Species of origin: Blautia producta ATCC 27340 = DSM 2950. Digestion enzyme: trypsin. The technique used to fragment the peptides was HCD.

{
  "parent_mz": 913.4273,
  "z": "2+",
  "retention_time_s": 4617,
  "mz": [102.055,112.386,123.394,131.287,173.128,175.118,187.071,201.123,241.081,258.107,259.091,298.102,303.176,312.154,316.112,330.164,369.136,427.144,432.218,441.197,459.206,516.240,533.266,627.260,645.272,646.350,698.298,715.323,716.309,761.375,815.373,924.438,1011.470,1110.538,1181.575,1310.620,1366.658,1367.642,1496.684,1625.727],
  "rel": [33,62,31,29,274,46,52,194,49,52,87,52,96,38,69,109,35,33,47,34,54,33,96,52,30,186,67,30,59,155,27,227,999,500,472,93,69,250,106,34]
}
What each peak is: 175.118 y1, 303.176 y3, 432.218 y4, 533.266 y5, 646.350 y6, 761.375 y7, 924.438 y8, 1011.470 y9, 1110.538 y10, 1181.575 y11, 1310.620 y12, 1367.642 y13, 1496.684 y14, 1625.727 y15, 201.123 b2, 330.164 b3, 459.206 b4, 645.272 b6, 716.309 b7, 815.373 b8, 312.154 b3-18, 441.197 b4-18, 627.260 b6-18, 698.298 b7-18, 173.128 a2, 187.071 int. EG, 241.081 int. EE-18, 258.107 int. GQ(deam)A, 259.091 int. EE, 298.102 int. EEG-18, 316.112 int. EEG, 102.055 E immonium
Proposed peptides:
* SLEEGQ(deam)AVSYDLTEGAR (very strong)
Theoretical neutral mass: 1824.8378 Da
Precursor mass error: +1.3 ppm
Share of listed intensity explained: 94%
Cleavages seen: 14 of 16
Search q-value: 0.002
Source protein: Cold-shock protein (GXM18_07700, A0ABX6J5K1)
Measured neutral mass: 1824.840 Da
Order taken from the database: S1-L2, G15-A16